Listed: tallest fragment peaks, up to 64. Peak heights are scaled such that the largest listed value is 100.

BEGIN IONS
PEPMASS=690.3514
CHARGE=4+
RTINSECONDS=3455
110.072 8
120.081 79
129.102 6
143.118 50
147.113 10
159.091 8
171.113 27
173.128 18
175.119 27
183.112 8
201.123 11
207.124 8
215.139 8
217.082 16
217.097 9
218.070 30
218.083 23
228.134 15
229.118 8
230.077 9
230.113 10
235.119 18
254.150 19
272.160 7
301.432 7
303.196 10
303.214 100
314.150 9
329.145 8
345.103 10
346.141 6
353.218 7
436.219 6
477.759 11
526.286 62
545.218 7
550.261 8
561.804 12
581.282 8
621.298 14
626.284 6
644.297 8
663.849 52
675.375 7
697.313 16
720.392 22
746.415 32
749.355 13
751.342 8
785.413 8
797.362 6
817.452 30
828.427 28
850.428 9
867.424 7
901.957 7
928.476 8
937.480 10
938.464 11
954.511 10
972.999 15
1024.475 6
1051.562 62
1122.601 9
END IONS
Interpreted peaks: 175.119: y1; 303.214: y2; 675.375: y6; 746.415: y7; 817.452: y8; 954.511: y9; 477.759: y9++; 1051.562: y10; 526.286: y10++; 1122.601: y11; 561.804: y11++; 663.849: y13++; 720.392: y14++; 828.427: y16++; 901.957: y17++; 937.480: y18++; 972.999: y19++; 171.113: b2; 272.160: b3; 928.476: y18-H2O++; 254.150: b3-H2O; 353.218: b4-H2O; 697.313: b7-H2O; 797.362: b8-NH3; 867.424: b9-H2O; 938.464: b10-H2O; 143.118: a2; 173.128: internal TV-CO; 183.112: internal TV-H2O; 201.123: internal TV; 207.124: internal PH-CO; 215.139: internal LT; 217.082: internal SE; 230.077: internal DN; 235.119: internal PH; 329.145: internal DNV; 345.103: internal DDN; 110.072: imm. H; 120.081: imm. F
Peptide call: GLTVDDNVAAFSELGFAPHAAGLSDKR
Confidence in the match: 0.99
Close rivals: none found
Modified residues: none
Chemical formula: C121H188N34O40
Theoretical neutral mass: 2757.3722 Da
Mass error: +1.6 ppm
Backbone bonds with an ion: 16 of 26
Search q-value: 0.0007
Precursor neutral mass: 2757.376 Da

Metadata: Cleaved with trypsin. Spectra from Q Exactive, fragmentation method HCD.